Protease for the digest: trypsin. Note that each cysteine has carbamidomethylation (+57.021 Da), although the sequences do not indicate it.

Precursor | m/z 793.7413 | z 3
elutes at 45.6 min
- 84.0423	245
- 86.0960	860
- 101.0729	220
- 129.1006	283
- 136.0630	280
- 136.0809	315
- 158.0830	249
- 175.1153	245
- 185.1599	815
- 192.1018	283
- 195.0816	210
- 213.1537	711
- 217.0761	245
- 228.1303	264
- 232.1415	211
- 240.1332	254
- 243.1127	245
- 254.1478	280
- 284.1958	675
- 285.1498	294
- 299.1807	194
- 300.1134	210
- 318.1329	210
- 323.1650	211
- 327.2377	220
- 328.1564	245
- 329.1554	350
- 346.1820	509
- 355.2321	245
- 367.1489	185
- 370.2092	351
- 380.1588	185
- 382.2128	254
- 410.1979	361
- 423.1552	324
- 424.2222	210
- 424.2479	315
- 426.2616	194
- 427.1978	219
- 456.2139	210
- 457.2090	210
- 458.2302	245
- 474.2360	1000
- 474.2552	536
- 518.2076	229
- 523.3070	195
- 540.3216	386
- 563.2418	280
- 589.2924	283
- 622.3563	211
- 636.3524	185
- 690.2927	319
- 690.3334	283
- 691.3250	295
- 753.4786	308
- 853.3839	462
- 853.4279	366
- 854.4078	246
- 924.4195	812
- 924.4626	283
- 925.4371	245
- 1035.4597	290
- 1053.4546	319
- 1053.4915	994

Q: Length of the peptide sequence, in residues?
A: Length: 23 residues.

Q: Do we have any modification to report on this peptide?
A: No.

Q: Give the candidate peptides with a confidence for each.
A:
- LVAAINAVTSETGVEAYTDQNGR [firm]

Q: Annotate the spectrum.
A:
y1+ +R	175.1153
y2+ +G	232.1415
y3+ +N	346.1820
y4+ +Q	474.2360
y5+ +D	589.2924
y6+ +T	690.3334
y7+ +Y	853.3839
y7++	427.1978
y8+ +A	924.4195
y9+ +E	1053.4546
b2+ +LV	213.1537
b3+ +A	284.1958
b4+ +A	355.2321
y3-NH3+	329.1554
y4-NH3+	457.2090
y9-H2O+	1035.4597
y9-H2O++	518.2076
b7-NH3+	636.3524
a2+	185.1599
a4+	327.2377
int. IN	228.1303
int. QN	243.1127
int. NAV	285.1498
int. TSE-H2O	300.1134
int. TSE	318.1329
int. AAIN	370.2092
immonium E-H2O	84.0423
immonium L/I	86.0960
immonium Q	101.0729
y8+ M+1	925.4371

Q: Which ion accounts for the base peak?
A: The ion observed at m/z 474.2360 is y4+. It represents the last 4 residues (QNGR), charge 1+.

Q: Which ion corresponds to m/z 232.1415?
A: m/z: 232.1415 | Ion: y2+ | Description: the last 2 residues (GR), charge 1+

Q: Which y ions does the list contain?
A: y1, y2, y3, y4, y5, y6, y7, y8 and y9.